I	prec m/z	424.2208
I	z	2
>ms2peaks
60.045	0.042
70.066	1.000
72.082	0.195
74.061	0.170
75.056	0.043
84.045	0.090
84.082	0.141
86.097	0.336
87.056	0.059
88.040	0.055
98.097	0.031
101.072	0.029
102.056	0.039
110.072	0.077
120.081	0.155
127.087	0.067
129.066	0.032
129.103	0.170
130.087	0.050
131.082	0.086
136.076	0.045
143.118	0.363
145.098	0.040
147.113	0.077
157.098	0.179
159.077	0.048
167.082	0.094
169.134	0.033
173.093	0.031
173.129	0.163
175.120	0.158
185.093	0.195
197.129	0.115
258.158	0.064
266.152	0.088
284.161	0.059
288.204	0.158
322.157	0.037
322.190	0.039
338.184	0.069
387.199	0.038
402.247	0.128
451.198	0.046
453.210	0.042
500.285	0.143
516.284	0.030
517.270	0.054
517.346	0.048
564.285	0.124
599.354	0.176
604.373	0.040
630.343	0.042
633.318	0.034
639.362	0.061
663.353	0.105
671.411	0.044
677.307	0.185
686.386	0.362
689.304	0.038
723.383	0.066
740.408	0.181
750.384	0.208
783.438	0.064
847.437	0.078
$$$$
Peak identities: 175.120 = y1 +R | 322.157 = y2 +M[Oxidation] | 451.198 = y3 +E | 564.285 = y4 +I | 663.353 = y5 +V | 750.384 = y6 +S | 185.093 = b2 +PS | 284.161 = b3 +V | 258.158 = y2-CH4SO | 387.199 = y3-CH4SO | 500.285 = y4-CH4SO | 599.354 = y5-CH4SO | 686.386 = y6-CH4SO | 167.082 = b2-H2O | 266.152 = b3-H2O | 157.098 = a2 | 847.437 = parent | 60.045 = imm S | 70.066 = imm P | 72.082 = imm V | 84.045 = imm E-H2O | 86.097 = imm L/I | 102.056 = imm E
Proposed peptide: PSVIEM[Oxidation]R [almost certain, 99%]
Molecular formula: C35H62N10O12S; Theoretical neutral mass: 846.4269 Da; Share of listed intensity explained: 53%; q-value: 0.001

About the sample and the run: The origin of the sample is Enterobacter cloacae. Conditions of this sample: strain: ATCC 23355; material: cell lysate; extract: streptavidin enrichment of click-labelled proteins. The digestion used trypsin. Which instrument? Q Exactive Plus. Fragment m/z values are singly charged equivalents where a charge could be assigned, and as recorded otherwise.